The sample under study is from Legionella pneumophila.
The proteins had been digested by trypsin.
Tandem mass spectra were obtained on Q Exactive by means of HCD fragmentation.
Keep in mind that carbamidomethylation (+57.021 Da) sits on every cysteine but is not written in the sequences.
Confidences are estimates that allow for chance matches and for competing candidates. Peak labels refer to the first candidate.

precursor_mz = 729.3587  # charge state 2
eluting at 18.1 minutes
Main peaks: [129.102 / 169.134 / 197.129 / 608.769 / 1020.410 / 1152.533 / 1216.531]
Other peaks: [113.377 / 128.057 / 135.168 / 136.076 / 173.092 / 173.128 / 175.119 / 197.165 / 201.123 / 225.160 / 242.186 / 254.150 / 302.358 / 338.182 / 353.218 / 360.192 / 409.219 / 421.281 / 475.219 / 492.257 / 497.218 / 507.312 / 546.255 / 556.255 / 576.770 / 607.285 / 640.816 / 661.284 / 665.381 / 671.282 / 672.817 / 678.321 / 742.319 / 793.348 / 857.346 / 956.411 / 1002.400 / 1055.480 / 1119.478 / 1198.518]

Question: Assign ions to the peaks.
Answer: y1+ at 175.119, y2+ at 338.182, y3+ at 409.219, y4+ at 556.255, y5+ at 671.282, y6+ at 742.319, y7+ at 857.346, y8+ at 1020.410, y9+ at 1119.478, y10+ at 1216.531, y10++ at 608.769, y11++ at 672.817, b2+ at 242.186, y4-CH4SO+ at 492.257, y5-CH4SO+ at 607.285, y6-CH4SO+ at 678.321, y7-CH4SO+ at 793.348, y8-CH4SO+ at 956.411, y8-H2O+ at 1002.400, y9-CH4SO+ at 1055.480, y10-CH4SO+ at 1152.533, y10-H2O+ at 1198.518, y10-CH4SO++ at 576.770, y11-CH4SO++ at 640.816, b2-NH3+ at 225.160, b4-NH3+ at 421.281, PV-CO internal at 169.134, PV internal at 197.129, PVY internal at 360.192, PVYD internal at 475.219, PVYDA internal at 546.255, PVYDAD internal at 661.284, immonium Y at 136.076

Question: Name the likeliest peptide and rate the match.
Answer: LKPVYDADM(ox)AYR
Reliability: 99%